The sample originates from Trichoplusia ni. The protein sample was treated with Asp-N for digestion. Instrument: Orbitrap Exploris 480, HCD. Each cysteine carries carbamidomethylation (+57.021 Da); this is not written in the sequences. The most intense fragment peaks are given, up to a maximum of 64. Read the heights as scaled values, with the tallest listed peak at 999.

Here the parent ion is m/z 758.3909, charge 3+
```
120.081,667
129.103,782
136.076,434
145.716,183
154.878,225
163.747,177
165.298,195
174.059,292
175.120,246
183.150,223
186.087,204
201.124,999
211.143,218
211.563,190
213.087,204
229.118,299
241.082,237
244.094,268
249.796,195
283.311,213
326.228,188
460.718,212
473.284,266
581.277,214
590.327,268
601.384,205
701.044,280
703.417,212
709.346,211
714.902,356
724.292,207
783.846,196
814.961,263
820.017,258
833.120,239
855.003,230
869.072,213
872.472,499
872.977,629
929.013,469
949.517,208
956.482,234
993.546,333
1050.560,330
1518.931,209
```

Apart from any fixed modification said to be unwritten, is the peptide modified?
Yes, the peptide is modified: acetylation on the N-terminus.

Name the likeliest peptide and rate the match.
(+42.01)-MNELDSLRQEAETLKNAIR
Assignment confidence: 99%

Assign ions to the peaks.
175.12 y1, 473.28 y4, 601.38 y5, 714.90 y12(2+), 814.96 y14(2+), 872.47 y15(2+), 929.01 y16(2+), 993.55 y17(2+), 1050.56 y18(2+), 174.06 b1, 872.98 y15(2+) M+1

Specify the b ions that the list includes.
b1.